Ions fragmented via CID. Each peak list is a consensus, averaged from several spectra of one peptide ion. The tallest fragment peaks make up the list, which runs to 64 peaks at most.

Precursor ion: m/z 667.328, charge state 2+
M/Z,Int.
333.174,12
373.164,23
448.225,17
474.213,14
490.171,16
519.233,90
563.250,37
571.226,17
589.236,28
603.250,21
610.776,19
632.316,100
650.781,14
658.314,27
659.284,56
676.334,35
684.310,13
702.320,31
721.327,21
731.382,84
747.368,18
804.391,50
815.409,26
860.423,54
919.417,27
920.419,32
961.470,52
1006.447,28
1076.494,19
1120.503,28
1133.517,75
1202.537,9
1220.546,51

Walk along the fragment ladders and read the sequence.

The precursor has m/z 667.328 and charge 2+, which gives a neutral mass of 1332.641 Da.

From a start of water plus a proton (19.018), the y ions read from the C-terminal end:
y? 333.174: +314.156 = a gap that could be K + W, or Q + W
y? 519.233: +186.059 = a gap that could be A + D, or E + G
y? 632.316: +113.083 = L/I
y? 731.382: +99.066 = V
y? 860.423: +129.041 = E
y? 961.470: +101.047 = T
y? 1076.494: +115.024 = D
y? 1133.517: +57.023 = G
y? 1220.546: +87.029 = S
Gap from the last y ion to MH+: 113.10 = L/I

The b-ion series, read from the N-terminus, with a start of 1.007 (one proton):
b? 373.164: +372.157 = a mass that would fit W + W
b? 474.213: +101.049 = T
b? 603.250: +129.037 = E
b? 702.320: +99.070 = V
b? 815.409: +113.089 = L/I

These steps get as far as LSGDTEVL(186.059 Da)(314.156 Da), leaving the gaps open. Read L as L or I.

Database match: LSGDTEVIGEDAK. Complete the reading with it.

Gap 186.059 -> GE (186.064)
Gap 314.156 -> DAK (314.159)
Whole peptide: calculated 1332.641 Da, measured 1332.641.

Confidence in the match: very high, 99%
Marked peaks: y3 = 333.174 | b4 = 373.164 | b5 = 474.213 | y5 = 519.233 | b6 = 603.250 | y12++ = 610.776 | y6 = 632.316 | precursor-H2O++ = 658.314 | b7-H2O = 684.310 | b7 = 702.320 | y7 = 731.382 | b8 = 815.409 | y8 = 860.423 | y9 = 961.470 | y10 = 1076.494 | y11 = 1133.517 | y12-H2O = 1202.537 | y12 = 1220.546